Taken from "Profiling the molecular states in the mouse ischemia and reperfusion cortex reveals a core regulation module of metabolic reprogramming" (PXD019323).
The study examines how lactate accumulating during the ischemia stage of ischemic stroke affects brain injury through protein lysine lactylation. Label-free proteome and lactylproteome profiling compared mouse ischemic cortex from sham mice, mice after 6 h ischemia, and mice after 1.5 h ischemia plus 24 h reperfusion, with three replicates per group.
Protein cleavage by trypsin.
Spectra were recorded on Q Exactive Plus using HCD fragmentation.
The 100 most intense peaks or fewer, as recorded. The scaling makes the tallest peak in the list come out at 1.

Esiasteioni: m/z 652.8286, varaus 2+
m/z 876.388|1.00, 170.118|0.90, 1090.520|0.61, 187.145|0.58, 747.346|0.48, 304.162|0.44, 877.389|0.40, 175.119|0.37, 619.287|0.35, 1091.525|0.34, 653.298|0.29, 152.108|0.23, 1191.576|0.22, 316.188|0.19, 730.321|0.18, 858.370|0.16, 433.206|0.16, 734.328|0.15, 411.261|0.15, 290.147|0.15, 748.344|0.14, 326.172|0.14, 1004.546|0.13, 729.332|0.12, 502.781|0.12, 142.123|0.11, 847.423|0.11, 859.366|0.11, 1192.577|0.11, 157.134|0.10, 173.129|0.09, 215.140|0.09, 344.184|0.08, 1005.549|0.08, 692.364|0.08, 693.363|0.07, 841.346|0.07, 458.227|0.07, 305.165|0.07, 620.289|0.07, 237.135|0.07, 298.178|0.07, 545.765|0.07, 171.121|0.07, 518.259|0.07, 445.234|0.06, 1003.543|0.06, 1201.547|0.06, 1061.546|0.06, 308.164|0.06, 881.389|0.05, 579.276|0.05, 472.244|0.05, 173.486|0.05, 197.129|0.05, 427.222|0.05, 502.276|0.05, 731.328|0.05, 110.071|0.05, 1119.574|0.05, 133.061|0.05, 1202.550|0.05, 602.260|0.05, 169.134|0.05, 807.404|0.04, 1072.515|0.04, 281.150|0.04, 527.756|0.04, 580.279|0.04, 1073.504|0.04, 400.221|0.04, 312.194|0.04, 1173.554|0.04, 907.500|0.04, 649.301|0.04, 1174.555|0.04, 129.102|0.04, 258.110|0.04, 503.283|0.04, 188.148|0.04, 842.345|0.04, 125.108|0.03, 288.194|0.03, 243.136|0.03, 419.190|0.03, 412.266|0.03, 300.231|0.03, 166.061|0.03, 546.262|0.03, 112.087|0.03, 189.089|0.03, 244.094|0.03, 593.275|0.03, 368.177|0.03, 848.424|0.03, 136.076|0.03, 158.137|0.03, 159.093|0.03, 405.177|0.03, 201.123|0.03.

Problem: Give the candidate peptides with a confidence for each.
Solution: LTK[hydroxyisobutyryl]EQWEER 0.90

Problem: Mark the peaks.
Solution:
175.119,y1
304.162,y2
433.206,y3
619.287,y4
747.346,y5
876.388,y6
1090.520,y7
545.765,y7^2+
1191.576,y8
215.140,b2
602.260,y4-NH3
729.332,y5-H2O
730.321,y5-NH3
858.370,y6-H2O
1072.515,y7-H2O
1073.504,y7-NH3
1173.554,y8-H2O
197.129,b2-H2O
411.261,b3-H2O
187.145,a2
258.110,EQ internal
288.194,TK[hydroxyisobutyryl]-CO internal
298.178,TK[hydroxyisobutyryl]-H2O internal
316.188,TK[hydroxyisobutyryl] internal
326.172,K[hydroxyisobutyryl]E-H2O internal
344.184,K[hydroxyisobutyryl]E internal
427.222,TK[hydroxyisobutyryl]E-H2O internal
445.234,TK[hydroxyisobutyryl]E internal
472.244,K[hydroxyisobutyryl]EQ internal
112.087,immonium R-NH3
159.093,immonium W
188.148,a2 13C
305.165,y2 13C
412.266,b3-H2O 13C
546.262,y7^2+ 13C
620.289,y4 13C
731.328,y5-NH3 13C
748.344,y5 13C
859.366,y6-H2O 13C
877.389,y6 13C
1091.525,y7 13C
1174.555,y8-H2O 13C
1192.577,y8 13C

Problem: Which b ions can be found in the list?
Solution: b2.